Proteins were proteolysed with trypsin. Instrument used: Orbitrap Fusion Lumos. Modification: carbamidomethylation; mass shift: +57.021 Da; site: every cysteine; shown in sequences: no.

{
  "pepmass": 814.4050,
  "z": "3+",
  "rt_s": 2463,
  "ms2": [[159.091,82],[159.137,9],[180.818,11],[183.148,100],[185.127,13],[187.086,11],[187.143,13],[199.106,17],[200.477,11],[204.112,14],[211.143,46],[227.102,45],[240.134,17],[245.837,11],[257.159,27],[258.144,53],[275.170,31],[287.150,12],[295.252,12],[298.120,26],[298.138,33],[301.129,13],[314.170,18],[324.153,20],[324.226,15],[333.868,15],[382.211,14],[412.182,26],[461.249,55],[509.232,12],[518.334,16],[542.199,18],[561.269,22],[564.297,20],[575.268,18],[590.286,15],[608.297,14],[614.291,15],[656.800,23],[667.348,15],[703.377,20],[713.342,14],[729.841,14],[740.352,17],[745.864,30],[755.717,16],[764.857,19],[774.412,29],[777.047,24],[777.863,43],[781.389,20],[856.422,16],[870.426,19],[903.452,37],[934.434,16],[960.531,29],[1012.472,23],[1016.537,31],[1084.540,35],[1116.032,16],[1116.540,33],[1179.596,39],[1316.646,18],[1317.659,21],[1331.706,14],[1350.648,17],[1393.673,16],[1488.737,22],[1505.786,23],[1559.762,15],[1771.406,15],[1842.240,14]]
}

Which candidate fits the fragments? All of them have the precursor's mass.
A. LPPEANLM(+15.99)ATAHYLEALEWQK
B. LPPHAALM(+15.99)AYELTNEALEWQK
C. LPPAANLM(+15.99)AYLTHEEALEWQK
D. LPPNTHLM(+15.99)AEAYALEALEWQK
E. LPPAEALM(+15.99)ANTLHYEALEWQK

Candidate A, LPPEANLM(+15.99)ATAHYLEALEWQK. Matched b and y ions per candidate: 14 for A, 8 for B, 8 for C, 10 for D and 9 for E.

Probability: 99%
Fragment annotation:
159.091  imm W
183.148  a2
211.143  b2
257.159  y2-H2O
258.144  y2-NH3
275.170  y2
298.138  int(PEA)
314.170  int(LEA)
324.153  int(PPE)
412.182  int(PEAN)
461.249  y3
509.232  int(PPEAN)
590.286  y4
703.377  y5
713.342  b13++
774.412  y6
903.452  y7
1016.537  y8
1116.032  y19++
1116.540  y19++ M+1
1179.596  y9
1316.646  y10
1317.659  y10 M+1
1488.737  y12
1559.762  y13